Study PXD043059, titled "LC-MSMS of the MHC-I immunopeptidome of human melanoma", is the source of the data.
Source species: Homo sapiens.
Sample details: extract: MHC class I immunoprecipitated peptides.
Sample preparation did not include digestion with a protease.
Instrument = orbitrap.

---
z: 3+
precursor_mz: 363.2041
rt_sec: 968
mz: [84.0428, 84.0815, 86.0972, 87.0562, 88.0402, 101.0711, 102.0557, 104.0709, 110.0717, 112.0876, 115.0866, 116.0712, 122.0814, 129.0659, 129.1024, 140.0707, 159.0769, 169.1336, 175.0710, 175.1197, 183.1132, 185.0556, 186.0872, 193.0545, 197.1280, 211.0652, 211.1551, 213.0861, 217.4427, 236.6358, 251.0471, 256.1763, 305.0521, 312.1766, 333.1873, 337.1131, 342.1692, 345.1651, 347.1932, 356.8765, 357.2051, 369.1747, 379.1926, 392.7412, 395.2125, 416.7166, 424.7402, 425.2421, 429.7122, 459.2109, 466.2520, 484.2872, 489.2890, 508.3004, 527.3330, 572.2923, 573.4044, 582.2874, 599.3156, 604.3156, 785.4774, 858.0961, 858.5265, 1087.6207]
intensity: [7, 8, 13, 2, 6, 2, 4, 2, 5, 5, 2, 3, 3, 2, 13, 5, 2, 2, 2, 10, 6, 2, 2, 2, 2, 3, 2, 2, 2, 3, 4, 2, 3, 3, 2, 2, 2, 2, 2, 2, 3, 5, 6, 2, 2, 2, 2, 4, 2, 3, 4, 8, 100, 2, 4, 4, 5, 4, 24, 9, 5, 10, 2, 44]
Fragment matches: imm(L/I) (86.0972) | imm(D) (88.0402) | imm(R-NH3) (112.0876) | y(1) (175.1197) | y(4)-NH3^2 (236.6358) | b(2) (256.1763) | y(7)^2 (416.7166) | y(8)^2 (466.2520) | b(4) (484.2872) | y(4) (489.2890) | b(5)-NH3 (582.2874) | b(5) (599.3156) | y(5) (604.3156)
Leading candidate: RVIDDSRAR
ID confidence: very high
Modifications: none
Chemical formula: C43H78N18O15
Theoretical neutral mass: 1086.5894 Da
Explained intensity: 47%
Bonds covered: 5 of 8
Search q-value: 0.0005
From protein: Arf-GAP with GTPase, ANK repeat and PH domain-containing protein 3 (AGAP3, Q96P47)
Residues: 208-216
Species: Homo sapiens
Neutral mass: 1086.590 Da